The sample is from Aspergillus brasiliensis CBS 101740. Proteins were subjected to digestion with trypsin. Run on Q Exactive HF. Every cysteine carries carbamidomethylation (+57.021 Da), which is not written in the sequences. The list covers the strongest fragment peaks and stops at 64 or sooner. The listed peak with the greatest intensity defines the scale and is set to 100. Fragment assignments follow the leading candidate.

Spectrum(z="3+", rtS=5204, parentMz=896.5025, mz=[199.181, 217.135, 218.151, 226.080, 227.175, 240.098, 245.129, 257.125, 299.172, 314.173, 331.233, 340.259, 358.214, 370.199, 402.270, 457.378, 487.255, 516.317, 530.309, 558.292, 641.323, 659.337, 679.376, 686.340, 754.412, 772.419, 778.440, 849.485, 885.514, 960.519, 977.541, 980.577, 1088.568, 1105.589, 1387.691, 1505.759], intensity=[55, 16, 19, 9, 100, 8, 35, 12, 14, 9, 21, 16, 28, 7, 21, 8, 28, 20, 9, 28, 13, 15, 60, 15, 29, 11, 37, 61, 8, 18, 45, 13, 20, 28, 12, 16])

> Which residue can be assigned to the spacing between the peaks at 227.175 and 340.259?
Spacing 113.084 -> leucine or isoleucine (L/I), residue mass 113.084.

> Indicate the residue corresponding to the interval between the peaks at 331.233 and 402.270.
The difference is 71.037, which corresponds to alanine (A), residue mass 71.037.

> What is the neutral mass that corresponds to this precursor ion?
2686.486 Da, which is the difference m/z − 1.00728 multiplied by 3.

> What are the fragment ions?
a2 at 199.181, int. PF-CO at 217.135, y2 at 218.151, b2 at 227.175, int. PF at 245.129, int. QQ at 257.125, int. QAV at 299.172, y3 at 331.233, b3 at 340.259, int. LPF at 358.214, y4 at 402.270, int. PFLE at 487.255, y5 at 516.317, int. PFLEA at 558.292, int. PFLEAT at 659.337, y6 at 679.376, y7 at 778.440, y8 at 849.485, y9-NH3 at 960.519, y9 at 977.541, b9-H2O at 980.577, y10-NH3 at 1088.568, y10 at 1105.589, y13-NH3 at 1387.691, y14 at 1505.759

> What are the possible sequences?
LLLPFLEATLATGNQQQAVYNALAK
Reliability: 90%